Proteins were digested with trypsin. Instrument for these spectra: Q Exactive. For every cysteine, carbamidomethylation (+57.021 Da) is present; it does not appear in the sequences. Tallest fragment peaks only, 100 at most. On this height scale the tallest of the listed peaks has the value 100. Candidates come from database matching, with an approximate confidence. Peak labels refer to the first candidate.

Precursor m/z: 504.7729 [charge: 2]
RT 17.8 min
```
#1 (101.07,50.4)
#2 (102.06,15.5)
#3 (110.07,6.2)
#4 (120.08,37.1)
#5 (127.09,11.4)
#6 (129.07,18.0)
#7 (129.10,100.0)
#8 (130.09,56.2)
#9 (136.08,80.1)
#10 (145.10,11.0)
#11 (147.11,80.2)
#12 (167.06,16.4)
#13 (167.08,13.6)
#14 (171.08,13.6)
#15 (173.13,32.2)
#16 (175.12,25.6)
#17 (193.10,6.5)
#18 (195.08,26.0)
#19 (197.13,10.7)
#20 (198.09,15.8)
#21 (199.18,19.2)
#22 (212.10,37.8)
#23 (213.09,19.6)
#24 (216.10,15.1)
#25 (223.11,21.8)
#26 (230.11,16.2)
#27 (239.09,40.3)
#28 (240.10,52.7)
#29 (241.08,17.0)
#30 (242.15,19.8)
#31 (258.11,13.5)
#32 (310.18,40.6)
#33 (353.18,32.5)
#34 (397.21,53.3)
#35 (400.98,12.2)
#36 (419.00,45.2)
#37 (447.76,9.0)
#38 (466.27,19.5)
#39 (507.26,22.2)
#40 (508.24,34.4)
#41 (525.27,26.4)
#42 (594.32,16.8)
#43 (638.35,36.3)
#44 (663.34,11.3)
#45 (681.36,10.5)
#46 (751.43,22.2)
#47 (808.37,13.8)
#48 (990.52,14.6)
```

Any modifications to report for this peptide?
None.

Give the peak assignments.
m/z 147.11: y1+
m/z 310.18: y2+
m/z 397.21: y3+
m/z 525.27: y4+
m/z 638.35: y5+
m/z 751.43: y6+
m/z 258.11: b2+
m/z 129.10: y1-H2O+
m/z 130.09: y1-NH3+
m/z 507.26: y4-H2O+
m/z 508.24: y4-NH3+
m/z 240.10: b2-H2O+
m/z 241.08: b2-NH3+
m/z 353.18: b3-H2O+
m/z 466.27: b4-H2O+
m/z 594.32: b5-H2O+
m/z 681.36: b6-H2O+
m/z 101.07: a1+
m/z 230.11: a2+
m/z 198.09: internal QS-H2O
m/z 216.10: internal QS
m/z 242.15: internal IQ
m/z 102.06: immonium E
m/z 136.08: immonium Y

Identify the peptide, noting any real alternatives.
QEIIQSYK (confidence 99%)

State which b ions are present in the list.
b2.

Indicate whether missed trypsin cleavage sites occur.
No.